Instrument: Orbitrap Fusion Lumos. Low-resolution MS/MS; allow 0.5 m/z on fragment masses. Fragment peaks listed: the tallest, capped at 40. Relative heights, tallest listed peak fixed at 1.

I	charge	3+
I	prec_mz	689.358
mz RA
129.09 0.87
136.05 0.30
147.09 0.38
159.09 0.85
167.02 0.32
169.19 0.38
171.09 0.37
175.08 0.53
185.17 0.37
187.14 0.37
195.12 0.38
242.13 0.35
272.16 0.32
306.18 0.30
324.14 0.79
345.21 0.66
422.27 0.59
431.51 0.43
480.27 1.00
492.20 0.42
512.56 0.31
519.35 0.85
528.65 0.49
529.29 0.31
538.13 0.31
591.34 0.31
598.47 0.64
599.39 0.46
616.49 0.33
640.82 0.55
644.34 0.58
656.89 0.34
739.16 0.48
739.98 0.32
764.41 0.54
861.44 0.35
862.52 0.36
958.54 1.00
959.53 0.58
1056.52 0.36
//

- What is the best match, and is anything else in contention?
  EGHPAPPPVKPPPS(+79.97)PVNIR (99%)

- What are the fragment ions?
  {"a2": 159.09, "y1": 175.08, "b2": 187.14, "b3-H2O": 306.18, "b3": 324.14, "b5": 492.20, "y9²⁺": 528.65, "y5": 598.47, "precursor-H3PO4³⁺": 656.89, "y7": 862.52, "y8": 959.53, "y9": 1056.52}